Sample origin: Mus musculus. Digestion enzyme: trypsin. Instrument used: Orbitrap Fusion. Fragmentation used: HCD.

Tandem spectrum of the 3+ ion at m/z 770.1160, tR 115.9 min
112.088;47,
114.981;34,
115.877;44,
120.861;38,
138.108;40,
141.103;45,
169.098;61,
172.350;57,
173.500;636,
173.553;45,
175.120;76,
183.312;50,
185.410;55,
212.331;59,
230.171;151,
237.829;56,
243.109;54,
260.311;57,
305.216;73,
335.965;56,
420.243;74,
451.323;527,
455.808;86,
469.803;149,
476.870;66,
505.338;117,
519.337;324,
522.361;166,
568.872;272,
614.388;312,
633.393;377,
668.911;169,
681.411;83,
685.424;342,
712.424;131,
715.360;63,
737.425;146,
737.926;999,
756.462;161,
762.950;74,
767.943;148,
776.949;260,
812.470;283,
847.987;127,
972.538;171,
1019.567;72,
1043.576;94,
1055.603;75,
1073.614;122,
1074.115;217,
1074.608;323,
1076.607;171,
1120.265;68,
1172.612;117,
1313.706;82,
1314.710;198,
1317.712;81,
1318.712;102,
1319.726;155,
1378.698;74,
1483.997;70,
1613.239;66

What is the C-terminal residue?
Lysine, i.e. K.

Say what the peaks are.
cleaved tag 305.216, y1 451.323, b3++ 469.803, b4++ 519.337, b5++ 568.872, y2 614.388, b6++ 633.393, b7++ 668.911, y3 685.424, b8++ 712.424, y4 756.462, b9-H2O++ 767.943, b9++ 776.949, b10++ 812.470, b11++ 847.987, y6 972.538, y7 1043.576, y8 1172.612

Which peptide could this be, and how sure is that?
* [+304.2071]-K[+304.2071]NSVVEASEAAYK[+304.2071]	high

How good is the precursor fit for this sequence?
Referenced to the computed m/z of 770.1158, the error is +0.2 ppm.

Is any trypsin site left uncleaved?
Cleavage did not occur after K1; the total is 1.

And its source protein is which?
14-3-3 protein eta (Ywhah, P68510), residues 143 to 155.